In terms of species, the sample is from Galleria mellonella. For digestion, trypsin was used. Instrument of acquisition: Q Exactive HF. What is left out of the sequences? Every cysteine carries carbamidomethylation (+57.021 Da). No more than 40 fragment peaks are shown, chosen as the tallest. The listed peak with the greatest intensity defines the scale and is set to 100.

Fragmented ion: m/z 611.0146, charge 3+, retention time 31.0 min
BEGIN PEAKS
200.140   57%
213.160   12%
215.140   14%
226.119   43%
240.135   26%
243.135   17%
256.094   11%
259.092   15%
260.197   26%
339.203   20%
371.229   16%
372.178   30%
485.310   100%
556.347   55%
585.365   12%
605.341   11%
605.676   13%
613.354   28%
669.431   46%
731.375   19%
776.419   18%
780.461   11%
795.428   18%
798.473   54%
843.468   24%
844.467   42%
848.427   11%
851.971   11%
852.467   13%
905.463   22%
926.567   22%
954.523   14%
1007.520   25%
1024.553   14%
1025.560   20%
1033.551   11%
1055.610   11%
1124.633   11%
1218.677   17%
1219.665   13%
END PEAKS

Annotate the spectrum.
  260.20 y2 +IK
  485.31 y4 +PQ
  556.35 y5 +A
  669.43 y6 +I
  798.47 y7 +E
  926.57 y8 +K
  1055.61 y9 +E
  1218.68 y10 +Y
  795.43 y13++ +EEI
  851.97 y14++ +I
  371.23 b3 +KIE
  613.35 b5 +EI
  776.42 b6 +Y
  905.46 b7 +E
  1033.55 b8 +K
  780.46 y7-H2O
  585.37 a5
  605.34 parent-NH3+++
  215.14 internal-IE-CO
  226.12 internal-PQ
  243.14 internal-IE
  259.09 internal-EE
  339.20 internal-PQI
  372.18 internal-IEE
  605.68 parent-NH3+++ isotope
  852.47 y14++ isotope

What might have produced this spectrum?
KIEEIYEKEIAPQIK (prob. 0.99)